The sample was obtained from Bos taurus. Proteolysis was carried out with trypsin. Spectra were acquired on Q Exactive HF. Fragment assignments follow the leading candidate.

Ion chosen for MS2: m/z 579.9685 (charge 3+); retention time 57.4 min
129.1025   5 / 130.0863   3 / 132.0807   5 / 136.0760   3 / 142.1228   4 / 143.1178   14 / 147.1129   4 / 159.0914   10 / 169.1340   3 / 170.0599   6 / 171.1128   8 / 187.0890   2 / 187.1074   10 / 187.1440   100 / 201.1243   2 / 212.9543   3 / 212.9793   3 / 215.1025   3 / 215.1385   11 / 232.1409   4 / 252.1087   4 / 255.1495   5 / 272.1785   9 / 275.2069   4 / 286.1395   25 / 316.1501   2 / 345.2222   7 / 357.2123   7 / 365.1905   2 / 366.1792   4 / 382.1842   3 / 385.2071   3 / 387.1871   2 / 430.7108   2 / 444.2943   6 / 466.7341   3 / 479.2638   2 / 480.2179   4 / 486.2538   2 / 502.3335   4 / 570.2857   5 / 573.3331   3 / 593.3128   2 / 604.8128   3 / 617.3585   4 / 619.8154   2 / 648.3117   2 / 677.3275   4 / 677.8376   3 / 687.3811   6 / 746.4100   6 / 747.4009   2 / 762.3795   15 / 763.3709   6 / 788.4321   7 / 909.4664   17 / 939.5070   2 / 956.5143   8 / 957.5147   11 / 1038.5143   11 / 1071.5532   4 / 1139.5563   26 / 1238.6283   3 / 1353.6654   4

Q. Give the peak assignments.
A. 147.1129 y1 | 275.2069 y2 | 502.3335 y4 | 617.3585 y5 | 746.4100 y6 | 909.4664 y7 | 1038.5143 y8 | 1139.5563 y9 | 570.2857 y9++ | 1238.6283 y10 | 619.8154 y10++ | 1353.6654 y11 | 677.3275 y11++ | 762.3795 y13++ | 215.1385 b2 | 129.1025 y1-H2O | 130.0863 y1-NH3 | 365.1905 y6-NH3++ | 187.1440 a2 | 143.1178 int IG-CO | 171.1128 int IG | 187.1074 int DV-CO | 201.1243 int VT | 215.1025 int DV | 286.1395 int GLD | 316.1501 int DVT | 385.2071 int GLDV | 136.0760 immonium Y

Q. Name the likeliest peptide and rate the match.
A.
1. TIGLDVTEYEDNLKK, 0.99

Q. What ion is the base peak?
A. The peak at m/z 187.1440 is assigned to a2, which represents the first 2 residues (TI), charge 1+, minus CO.

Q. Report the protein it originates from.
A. Electron transfer flavoprotein-ubiquinone oxidoreductase, mitochondrial (ETFDH, Q2KIG0), residues 427 to 441.

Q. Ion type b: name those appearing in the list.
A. b2.